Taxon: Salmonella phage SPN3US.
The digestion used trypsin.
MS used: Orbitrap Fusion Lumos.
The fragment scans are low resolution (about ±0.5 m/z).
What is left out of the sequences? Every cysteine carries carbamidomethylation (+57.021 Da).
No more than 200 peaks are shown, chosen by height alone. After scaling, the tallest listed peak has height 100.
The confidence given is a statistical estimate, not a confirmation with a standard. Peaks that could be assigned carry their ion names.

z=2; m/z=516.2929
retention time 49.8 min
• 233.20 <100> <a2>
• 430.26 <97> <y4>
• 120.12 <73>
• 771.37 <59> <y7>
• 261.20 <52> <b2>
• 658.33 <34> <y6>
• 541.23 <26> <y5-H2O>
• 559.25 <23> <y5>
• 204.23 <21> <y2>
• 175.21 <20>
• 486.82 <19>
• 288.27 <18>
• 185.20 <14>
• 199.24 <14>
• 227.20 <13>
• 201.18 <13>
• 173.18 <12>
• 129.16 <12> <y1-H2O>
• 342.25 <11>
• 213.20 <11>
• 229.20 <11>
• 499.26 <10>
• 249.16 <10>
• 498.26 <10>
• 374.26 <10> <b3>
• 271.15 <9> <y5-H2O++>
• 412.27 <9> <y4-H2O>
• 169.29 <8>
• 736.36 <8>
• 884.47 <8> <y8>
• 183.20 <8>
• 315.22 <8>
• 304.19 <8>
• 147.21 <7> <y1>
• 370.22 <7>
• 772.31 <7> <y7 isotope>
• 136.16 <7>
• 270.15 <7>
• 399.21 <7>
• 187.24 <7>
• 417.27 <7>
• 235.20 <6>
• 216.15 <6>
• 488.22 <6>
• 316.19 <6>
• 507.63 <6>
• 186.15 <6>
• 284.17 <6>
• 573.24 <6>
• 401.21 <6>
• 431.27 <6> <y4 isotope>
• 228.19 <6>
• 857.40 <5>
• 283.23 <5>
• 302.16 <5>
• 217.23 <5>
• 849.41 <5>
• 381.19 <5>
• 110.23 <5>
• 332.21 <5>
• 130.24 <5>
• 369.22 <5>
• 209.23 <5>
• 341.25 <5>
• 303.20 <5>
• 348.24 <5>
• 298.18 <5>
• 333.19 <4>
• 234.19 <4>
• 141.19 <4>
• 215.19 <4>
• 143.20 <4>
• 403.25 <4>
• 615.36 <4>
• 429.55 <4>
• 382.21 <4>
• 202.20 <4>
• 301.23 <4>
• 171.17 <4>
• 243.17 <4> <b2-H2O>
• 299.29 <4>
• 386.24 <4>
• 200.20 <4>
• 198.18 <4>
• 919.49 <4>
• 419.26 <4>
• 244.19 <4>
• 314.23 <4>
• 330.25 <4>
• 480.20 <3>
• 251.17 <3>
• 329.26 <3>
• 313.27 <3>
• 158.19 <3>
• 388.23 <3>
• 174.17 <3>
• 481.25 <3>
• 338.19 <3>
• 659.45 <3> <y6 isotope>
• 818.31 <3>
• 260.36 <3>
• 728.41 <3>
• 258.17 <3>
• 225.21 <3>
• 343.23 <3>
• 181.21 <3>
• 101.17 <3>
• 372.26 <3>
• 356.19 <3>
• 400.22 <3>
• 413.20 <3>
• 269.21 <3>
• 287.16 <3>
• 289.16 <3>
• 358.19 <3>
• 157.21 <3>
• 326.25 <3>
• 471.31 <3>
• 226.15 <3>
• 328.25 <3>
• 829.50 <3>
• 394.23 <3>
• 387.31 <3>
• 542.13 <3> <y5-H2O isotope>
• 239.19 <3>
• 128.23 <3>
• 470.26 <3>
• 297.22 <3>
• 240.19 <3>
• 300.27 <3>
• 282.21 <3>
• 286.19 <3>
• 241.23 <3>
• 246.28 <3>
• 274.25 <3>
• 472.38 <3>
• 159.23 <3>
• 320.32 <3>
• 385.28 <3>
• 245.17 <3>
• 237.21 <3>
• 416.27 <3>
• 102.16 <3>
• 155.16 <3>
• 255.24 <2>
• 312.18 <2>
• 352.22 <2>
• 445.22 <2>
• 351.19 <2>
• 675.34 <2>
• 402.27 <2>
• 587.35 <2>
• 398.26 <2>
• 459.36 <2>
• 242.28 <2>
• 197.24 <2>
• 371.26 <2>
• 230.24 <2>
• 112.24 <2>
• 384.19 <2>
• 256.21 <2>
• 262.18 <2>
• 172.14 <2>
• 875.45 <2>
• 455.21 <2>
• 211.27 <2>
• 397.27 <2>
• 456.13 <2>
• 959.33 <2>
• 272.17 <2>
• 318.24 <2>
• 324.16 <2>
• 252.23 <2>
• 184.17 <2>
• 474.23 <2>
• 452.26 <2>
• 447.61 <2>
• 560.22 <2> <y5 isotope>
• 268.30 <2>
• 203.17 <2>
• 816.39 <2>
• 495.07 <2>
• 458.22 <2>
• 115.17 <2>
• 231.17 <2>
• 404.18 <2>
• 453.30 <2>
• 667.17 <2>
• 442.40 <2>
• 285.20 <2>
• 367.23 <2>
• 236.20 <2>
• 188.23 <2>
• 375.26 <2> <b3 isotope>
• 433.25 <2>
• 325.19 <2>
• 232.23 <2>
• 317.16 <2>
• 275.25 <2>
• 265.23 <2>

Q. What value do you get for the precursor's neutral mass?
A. (m/z − 1.00728) × 2 = 1030.571 Da.

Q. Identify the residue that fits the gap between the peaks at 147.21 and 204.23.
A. Observed difference: 57.02. Matching residue: glycine (G). Residue mass: 57.02.

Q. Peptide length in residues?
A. Its length is 9 residues.

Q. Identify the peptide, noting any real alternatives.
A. FLLVEPEGK 99%